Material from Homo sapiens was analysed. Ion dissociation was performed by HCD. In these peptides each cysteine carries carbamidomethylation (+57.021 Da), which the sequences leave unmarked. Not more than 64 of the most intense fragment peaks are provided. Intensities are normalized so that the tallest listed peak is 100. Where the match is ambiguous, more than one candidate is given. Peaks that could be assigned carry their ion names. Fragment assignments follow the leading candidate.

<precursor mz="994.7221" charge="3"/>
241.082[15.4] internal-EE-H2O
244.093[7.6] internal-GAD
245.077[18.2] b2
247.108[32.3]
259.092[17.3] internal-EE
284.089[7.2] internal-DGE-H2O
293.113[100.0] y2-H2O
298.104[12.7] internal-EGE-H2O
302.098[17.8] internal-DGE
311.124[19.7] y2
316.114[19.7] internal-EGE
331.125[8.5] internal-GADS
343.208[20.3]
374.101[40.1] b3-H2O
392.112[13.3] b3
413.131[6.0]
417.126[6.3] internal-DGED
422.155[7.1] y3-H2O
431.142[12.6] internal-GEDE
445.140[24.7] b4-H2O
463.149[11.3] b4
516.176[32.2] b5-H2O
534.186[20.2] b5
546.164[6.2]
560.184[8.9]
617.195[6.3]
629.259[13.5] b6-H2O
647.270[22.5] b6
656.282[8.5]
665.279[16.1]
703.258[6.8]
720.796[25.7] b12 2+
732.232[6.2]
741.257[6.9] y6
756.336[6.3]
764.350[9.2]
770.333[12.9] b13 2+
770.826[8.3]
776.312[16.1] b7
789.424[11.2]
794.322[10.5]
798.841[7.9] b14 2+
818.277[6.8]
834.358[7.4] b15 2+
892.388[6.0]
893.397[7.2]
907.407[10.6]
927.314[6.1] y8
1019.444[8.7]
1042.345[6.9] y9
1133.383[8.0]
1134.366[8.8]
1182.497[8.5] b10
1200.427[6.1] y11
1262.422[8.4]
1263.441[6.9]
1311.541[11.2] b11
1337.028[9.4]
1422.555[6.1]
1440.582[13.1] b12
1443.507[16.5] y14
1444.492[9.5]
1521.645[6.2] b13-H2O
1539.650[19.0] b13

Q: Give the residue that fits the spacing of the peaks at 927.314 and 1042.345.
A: The two peaks differ by 115.031; this matches aspartate (D), residue mass 115.027.

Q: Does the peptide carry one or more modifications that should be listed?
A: Yes. To be listed: oxidation on M3.

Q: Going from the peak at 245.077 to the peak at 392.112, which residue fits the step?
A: The gap amounts to 147.035; the matching residue is methionine (M) with oxidation at residue mass 147.035.

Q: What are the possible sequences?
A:
1. EDM[+15.9949]AALEKDYEEVGADSADGEDEGEEY, almost certain, 99%